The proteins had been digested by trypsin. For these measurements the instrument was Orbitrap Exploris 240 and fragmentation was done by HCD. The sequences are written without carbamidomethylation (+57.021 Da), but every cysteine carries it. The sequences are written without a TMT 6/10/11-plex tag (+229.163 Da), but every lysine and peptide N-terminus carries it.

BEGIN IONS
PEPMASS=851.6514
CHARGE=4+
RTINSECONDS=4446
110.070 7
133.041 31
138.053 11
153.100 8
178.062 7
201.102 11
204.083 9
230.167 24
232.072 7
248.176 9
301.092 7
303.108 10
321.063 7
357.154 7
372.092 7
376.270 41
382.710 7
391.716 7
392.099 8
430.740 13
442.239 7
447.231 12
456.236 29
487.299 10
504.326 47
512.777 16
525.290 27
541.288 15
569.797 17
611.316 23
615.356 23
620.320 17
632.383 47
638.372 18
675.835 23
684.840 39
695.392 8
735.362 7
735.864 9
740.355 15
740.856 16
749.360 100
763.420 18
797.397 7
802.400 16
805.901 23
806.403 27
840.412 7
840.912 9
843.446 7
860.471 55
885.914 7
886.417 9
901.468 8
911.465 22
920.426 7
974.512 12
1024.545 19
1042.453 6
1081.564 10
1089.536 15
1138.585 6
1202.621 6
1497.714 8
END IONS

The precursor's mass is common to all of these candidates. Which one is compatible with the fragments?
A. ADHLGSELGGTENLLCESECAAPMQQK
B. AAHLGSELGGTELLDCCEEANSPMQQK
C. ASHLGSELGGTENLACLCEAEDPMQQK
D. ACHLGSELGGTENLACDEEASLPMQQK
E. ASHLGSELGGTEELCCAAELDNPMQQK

Answer: E, ASHLGSELGGTEELCCAAELDNPMQQK. b and y ions matched to peaks: 6 for A, 6 for B, 20 for C, 6 for D and 27 for E.

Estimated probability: 99%
Explained peaks: y1+ +K (376.270) | y2+ +Q (504.326) | y3+ +Q (632.383) | y4+ +M (763.420) | y5+ +P (860.471) | y5++ (430.740) | y6+ +N (974.512) | y7+ +D (1089.536) | y8+ +L (1202.621) | b3+ +ASH (525.290) | b4+ +L (638.372) | b5+ +G (695.392) | b6++ +S (391.716) | b7+ +E (911.465) | b7++ (456.236) | b8+ +L (1024.545) | b8++ (512.777) | b9+ +G (1081.564) | b9++ (541.288) | b10+ +G (1138.585) | b10++ (569.797) | b11++ +T (620.320) | b12++ +E (684.840) | b13+ +E (1497.714) | b13++ (749.360) | b14++ +L (805.901) | b15++ +C (885.914) | y2-NH3+ (487.299) | y3-NH3+ (615.356) | y5-NH3+ (843.446) | b6-H2O++ (382.710) | b7-H2O++ (447.231) | b11-H2O++ (611.316) | b12-H2O++ (675.835) | b13-H2O++ (740.355) | int(CA) (232.072) | int(CAA) (303.108) | int(CC) (321.063) | int(PMQ) (357.154) | int(CCA) (392.099) | H immonium (110.070) | C(cam) immonium (133.041) | cleaved tag (230.167) | b13-H2O++ isotope (740.856) | b14++ isotope (806.403) | b15++ isotope (886.417)